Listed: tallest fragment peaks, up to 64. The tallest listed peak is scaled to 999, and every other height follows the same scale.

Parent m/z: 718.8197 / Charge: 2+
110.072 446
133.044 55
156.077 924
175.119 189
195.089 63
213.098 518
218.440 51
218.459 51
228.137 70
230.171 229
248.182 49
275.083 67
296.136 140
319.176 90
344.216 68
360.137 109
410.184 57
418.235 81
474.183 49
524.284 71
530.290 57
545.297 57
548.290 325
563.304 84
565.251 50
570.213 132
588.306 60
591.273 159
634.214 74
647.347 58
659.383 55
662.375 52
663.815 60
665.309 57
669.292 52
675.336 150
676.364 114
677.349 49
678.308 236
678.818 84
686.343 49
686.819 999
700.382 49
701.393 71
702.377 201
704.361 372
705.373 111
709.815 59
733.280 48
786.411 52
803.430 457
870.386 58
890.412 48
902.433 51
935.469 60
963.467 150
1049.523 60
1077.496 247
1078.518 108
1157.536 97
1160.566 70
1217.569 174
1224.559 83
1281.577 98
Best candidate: [TMT6plex]-NSC[Carbamidomethyl]IVC[Carbamidomethyl]NM[Oxidation]GH
How sure: 99%
Modified residues: a TMT 6/10/11-plex tag on the N-terminus, carbamidomethylation on C3, carbamidomethylation on C6 and oxidation on M8
Molecular formula: C53[13C]4H94N17[15N]O19S3
Calculated monoisotopic mass: 1435.6209 Da
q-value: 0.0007
Termini: one end was not made by the enzyme
Fragment ions: imm. H at 110.07 | imm. C(cam) at 133.04 | y1 at 156.08 | y2-18 at 195.09 | y2 at 213.10 | tag ion at 230.17 | internal C[Carbamidomethyl]N at 275.08 | y3-64 at 296.14 | b1 at 344.22 | y3 at 360.14 | y4-64 at 410.18 | y4 at 474.18 | y5-64 at 570.21 | b3 at 591.27 | y5 at 634.21 | b4-18 at 686.34 | precursor-64^2 at 686.82 | b4 at 704.36 | precursor-18^2 at 709.82 | y6 at 733.28 | b5-17 at 786.41 | b5 at 803.43 | a6 at 935.47 | b6 at 963.47 | b7 at 1077.50 | b9-64 at 1217.57 | b8 at 1224.56 | b9 at 1281.58

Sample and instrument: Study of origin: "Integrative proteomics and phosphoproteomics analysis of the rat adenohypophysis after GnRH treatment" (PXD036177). Taxon: Rattus norvegicus. The sample: material: adenohypophysis; multiplexed conditions: negative control and GnRH (gonadorelin) treated. Protease: trypsin. Instrument = Q Exactive HF; fragmentation = HCD.